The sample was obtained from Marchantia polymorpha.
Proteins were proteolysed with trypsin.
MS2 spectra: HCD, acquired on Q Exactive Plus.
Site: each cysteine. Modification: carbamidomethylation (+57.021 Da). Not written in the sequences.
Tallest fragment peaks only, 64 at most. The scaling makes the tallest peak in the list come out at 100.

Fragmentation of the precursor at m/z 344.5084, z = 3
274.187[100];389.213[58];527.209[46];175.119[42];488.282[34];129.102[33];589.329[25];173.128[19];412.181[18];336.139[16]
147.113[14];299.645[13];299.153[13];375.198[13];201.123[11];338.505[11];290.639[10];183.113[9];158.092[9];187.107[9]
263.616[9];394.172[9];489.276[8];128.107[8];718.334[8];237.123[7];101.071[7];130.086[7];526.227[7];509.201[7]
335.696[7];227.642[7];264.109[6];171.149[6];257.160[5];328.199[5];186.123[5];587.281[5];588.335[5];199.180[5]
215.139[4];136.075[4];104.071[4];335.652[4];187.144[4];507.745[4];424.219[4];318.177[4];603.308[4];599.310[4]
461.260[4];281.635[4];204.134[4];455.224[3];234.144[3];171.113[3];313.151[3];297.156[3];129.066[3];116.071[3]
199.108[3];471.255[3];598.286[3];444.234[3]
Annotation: 175.119 [y1 +R]; 274.187 [y2 +V]; 389.213 [y3 +D]; 488.282 [y4 +V]; 603.308 [y5 +D]; 718.334 [y6 +D]; 257.160 [y2-NH3]; 471.255 [y4-NH3]; 297.156 [b3-NH3]; 412.181 [b4-NH3]; 526.227 [b5-H2O]; 527.209 [b5-NH3]; 263.616 [b5-H2O 2+]; 264.109 [b5-NH3 2+]; 313.151 [b6-H2O 2+]; 101.071 [a1]; 158.092 [a2]; 338.505 [prec-H2O 3+]; 186.123 [GK internal]
Call: QGKDDVDVR, probability 0.99
Chemical formula: C41H70N14O17; Precursor error: -0.9 ppm; Protein: Ferredoxin--nitrite reductase, chloroplastic (Mp_3g24720, A0AAF6B4F9); Protein's organism: Marchantia polymorpha; Observed mass: 1030.503 Da; Order not fixed by the main ion series: Q1-K3